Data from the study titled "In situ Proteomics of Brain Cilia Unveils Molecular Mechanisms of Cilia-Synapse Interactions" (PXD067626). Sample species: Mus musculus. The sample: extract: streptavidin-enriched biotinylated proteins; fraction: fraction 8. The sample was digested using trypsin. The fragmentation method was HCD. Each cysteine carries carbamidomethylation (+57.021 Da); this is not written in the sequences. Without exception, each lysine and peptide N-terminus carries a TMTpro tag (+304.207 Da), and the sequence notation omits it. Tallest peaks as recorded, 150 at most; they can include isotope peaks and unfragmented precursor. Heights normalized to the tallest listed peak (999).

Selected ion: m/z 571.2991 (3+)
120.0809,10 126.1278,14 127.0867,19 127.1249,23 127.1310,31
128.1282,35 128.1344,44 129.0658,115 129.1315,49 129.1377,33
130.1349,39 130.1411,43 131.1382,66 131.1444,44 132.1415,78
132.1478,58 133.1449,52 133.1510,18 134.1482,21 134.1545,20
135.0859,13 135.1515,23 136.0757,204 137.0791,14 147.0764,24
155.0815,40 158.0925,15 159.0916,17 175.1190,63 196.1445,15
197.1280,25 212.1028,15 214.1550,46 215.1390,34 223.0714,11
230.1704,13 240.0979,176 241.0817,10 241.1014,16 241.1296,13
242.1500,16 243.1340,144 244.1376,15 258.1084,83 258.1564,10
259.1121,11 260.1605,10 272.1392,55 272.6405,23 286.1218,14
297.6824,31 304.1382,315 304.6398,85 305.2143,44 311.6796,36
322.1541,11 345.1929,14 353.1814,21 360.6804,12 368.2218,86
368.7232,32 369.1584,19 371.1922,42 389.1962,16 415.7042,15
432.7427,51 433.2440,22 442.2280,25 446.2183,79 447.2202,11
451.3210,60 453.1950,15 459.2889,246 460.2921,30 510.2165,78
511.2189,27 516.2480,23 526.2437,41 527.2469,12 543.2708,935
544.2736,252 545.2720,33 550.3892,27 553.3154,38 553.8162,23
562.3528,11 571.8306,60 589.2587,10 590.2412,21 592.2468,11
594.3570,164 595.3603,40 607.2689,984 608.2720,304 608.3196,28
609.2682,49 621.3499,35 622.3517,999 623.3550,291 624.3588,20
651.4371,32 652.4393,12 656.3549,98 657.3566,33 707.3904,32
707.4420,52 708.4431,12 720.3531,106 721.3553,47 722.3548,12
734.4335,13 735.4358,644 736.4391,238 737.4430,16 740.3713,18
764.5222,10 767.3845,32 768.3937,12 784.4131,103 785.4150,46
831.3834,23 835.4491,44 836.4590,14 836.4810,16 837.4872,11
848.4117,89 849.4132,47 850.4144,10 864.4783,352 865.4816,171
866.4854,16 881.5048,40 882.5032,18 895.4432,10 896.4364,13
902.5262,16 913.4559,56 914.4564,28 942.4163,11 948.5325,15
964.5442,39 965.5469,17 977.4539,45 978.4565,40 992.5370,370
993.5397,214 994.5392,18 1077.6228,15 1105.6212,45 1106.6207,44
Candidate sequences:
1. PGYLEQLPGMM[Oxidation]R, 90%
2. PGYLEQLPGM[Oxidation]MR, 10%
The peaks do not settle the modification site.
Modifications: oxidation on M11; Error: -0.2 ppm; Intensity explained: 88%; Bonds covered: 10 of 11; Protein's organism: Mus musculus; Observed mass: 1710.875 Da; Residues the ladder does not order: P1-G2
Peaks accounted for for the leading candidate:
ion	m/z
reporter	126.1278
int(PG-CO)	127.0867
reporter	127.1249
reporter	127.1310
reporter	128.1282
reporter	128.1344
reporter	129.1315
reporter	129.1377
reporter	130.1349
reporter	130.1411
reporter	131.1382
reporter	131.1444
reporter	132.1415
reporter	132.1478
reporter	133.1449
reporter	133.1510
reporter	134.1482
reporter	134.1545
reporter	135.1515
imm. Y	136.0757
imm. Y iso1	137.0791
int(PG)	155.0815
y1-NH3	158.0925
y1	175.1190
int(QL-CO)	214.1550
int(LE-CO)	215.1390
int(EQ-H2O)	240.0979
int(EQ-H2O) iso1	241.1014
int(QL)	242.1500
int(LE)	243.1340
int(LE) iso1	244.1376
int(EQ)	258.1084
y2-CH4SO	258.1564
int(EQ) iso1	259.1121
y5-CH4SO^2	272.1392
y5-CH4SO^2 iso1	272.6405
int(PGM)	286.1218
y5^2	304.1382
y5^2 iso1	304.6398
whole tag	305.2143
y2	322.1541
int(LEQ-H2O)	353.1814
y6^2	360.6804
int(LEQ)	371.1922
y3-CH4SO	389.1962
y4-CH4SO	446.2183
y4-CH4SO iso1	447.2202
y3	453.1950
b2	459.2889
b2 iso1	460.2921
y4	510.2165
y4 iso1	511.2189
y5-CH4SO	543.2708
y5-CH4SO iso1	544.2736
y5-CH4SO iso2	545.2720
y5-NH3	590.2412
a3	594.3570
a3 iso1	595.3603
y5	607.2689
y5 iso1	608.2720
b3	622.3517
b3 iso1	623.3550
b3 iso2	624.3588
y6-CH4SO	656.3549
y6-CH4SO iso1	657.3566
a4	707.4420
a4 iso1	708.4431
y6	720.3531
y6 iso1	721.3553
y6 iso2	722.3548
b4	735.4358
b4 iso1	736.4391
b4 iso2	737.4430
y7-CH4SO	784.4131
y7-CH4SO iso1	785.4150
y7-NH3	831.3834
a5	836.4810
a5 iso1	837.4872
y7	848.4117
y7 iso1	849.4132
y7 iso2	850.4144
b5	864.4783
b5 iso1	865.4816
b5 iso2	866.4854
y8-CH4SO	913.4559
y8-CH4SO iso1	914.4564
a6	964.5442
a6 iso1	965.5469
y8	977.4539
y8 iso1	978.4565
b6	992.5370
b6 iso1	993.5397
b6 iso2	994.5392
a7	1077.6228
b7	1105.6212
b7 iso1	1106.6207